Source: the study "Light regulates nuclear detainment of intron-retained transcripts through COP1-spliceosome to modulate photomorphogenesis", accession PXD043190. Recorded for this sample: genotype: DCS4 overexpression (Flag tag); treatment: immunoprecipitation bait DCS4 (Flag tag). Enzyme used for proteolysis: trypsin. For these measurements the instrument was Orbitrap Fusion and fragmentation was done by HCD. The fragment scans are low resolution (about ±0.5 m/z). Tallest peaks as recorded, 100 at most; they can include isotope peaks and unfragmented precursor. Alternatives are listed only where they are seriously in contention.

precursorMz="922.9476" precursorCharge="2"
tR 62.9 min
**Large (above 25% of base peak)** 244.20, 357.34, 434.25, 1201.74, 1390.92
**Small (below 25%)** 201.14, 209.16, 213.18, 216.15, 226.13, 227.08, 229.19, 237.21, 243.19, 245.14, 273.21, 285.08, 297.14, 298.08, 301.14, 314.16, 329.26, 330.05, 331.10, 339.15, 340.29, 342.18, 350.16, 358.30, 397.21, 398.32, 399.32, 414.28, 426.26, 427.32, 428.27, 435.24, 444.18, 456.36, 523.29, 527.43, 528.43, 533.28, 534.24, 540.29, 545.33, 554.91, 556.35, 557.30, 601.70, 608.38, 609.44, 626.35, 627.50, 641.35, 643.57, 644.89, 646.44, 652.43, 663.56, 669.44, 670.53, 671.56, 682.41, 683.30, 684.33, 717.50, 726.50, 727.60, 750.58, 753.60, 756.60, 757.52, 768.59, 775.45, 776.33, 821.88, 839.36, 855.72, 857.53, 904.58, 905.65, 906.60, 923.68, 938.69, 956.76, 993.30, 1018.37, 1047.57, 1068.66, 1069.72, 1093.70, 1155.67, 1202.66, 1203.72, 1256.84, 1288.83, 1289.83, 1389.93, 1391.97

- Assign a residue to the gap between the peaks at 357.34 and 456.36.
  The gap amounts to 99.02; the matching residue is valine (V) at residue mass 99.07.

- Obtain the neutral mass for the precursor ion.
  1843.881 Da. Working: subtract the proton mass 1.00728 from the m/z, then multiply by 2.

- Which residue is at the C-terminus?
  D, aspartate.

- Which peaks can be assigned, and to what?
  297.14 -> y(2) +YD | 434.25 -> y(3) +H | 533.28 -> y(4) +V | 646.44 -> y(5) +I | 775.45 -> y(6) +E | 904.58 -> y(7) +E | 1201.74 -> y(10) +PSL | 601.70 -> y(10)²⁺ | 1288.83 -> y(11) +S | 1389.93 -> y(12) +T | 244.20 -> b(2) +NE | 357.34 -> b(3) +L | 456.36 -> b(4) +V | 226.13 -> b(2)-H2O | 339.15 -> b(3)-H2O | 340.29 -> b(3)-NH3 | 540.29 -> b(5)-NH3 | 626.35 -> b(6)-H2O | 216.15 -> a(2) | 329.26 -> a(3) | 358.30 -> b(3) 13C | 435.24 -> y(3) 13C | 534.24 -> y(4) 13C | 1202.66 -> y(10) 13C | 1289.83 -> y(11) 13C

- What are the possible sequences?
  1. NELVTSPSLEEIVHYD (prob. 99%)

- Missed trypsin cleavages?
  Missed sites: 0.

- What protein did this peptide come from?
  1-deoxy-D-xylulose 5-phosphate reductoisomerase, chloroplastic (DXR, Q9XFS9), residues 441 to 456; it is shared, with other genes numbering 4.

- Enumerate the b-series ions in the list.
  b2, b3 and b4.

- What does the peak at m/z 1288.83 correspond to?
  The peak at m/z 1288.83 is y(11): the last 11 residues (SPSLEEIVHYD), charge 1+.